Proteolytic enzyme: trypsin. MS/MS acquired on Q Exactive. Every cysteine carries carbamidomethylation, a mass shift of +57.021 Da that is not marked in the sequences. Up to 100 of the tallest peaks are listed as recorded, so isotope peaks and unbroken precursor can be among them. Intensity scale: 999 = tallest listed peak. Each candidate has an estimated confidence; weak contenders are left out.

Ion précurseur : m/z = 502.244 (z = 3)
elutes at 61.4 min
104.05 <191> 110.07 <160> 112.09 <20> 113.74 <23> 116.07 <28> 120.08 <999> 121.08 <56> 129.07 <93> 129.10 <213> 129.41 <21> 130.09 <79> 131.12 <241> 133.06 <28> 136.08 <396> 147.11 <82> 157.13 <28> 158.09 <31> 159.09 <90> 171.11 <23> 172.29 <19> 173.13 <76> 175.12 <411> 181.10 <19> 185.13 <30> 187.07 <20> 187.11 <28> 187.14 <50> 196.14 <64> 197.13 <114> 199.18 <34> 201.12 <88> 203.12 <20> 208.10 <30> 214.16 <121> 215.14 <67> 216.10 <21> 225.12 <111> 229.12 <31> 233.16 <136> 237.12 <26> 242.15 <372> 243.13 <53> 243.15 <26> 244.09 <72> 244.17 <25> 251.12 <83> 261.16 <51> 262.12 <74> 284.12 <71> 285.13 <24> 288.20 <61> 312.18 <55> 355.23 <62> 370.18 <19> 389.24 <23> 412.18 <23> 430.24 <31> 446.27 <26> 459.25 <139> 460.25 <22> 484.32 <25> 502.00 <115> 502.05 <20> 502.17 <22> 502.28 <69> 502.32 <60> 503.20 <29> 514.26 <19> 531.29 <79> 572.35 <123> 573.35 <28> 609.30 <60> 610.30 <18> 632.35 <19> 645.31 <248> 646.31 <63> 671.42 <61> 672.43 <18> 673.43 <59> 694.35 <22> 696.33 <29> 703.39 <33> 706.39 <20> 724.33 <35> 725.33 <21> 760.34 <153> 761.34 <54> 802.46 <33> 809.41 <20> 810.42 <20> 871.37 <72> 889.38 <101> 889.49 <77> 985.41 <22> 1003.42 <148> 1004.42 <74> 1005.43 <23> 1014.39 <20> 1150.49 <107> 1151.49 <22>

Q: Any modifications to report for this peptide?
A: The answer is no.

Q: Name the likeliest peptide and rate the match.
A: {"IQIFNEDGEFHR": "99%"}

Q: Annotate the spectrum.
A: imm. H = 110.07; imm. R-NH3 = 112.09; imm. F = 120.08; imm. F 13C = 121.08; y1-NH3 = 158.09; y1 = 175.12; int GE = 187.07; a2 = 214.16; int NE-CO = 216.10; b2-NH3 = 225.12; int IF-CO = 233.16; b2 = 242.15; b2 13C = 243.15; int NE = 244.09; int IF = 261.16; int FN = 262.12; int FH = 285.13; y2 = 312.18; b3 = 355.23; y3 = 459.25; y3 13C = 460.25; y5 = 645.31; y5 13C = 646.31; y6 = 760.34; y6 13C = 761.34; y7-H2O = 871.37; y7 = 889.38; y8-H2O = 985.41; y8 = 1003.42; y8 13C = 1004.42; y8 13C2 = 1005.43; y9 = 1150.49; y9 13C = 1151.49

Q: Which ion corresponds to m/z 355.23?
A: m/z 355.23, ion b3, the first 3 residues (IQI), charge 1+.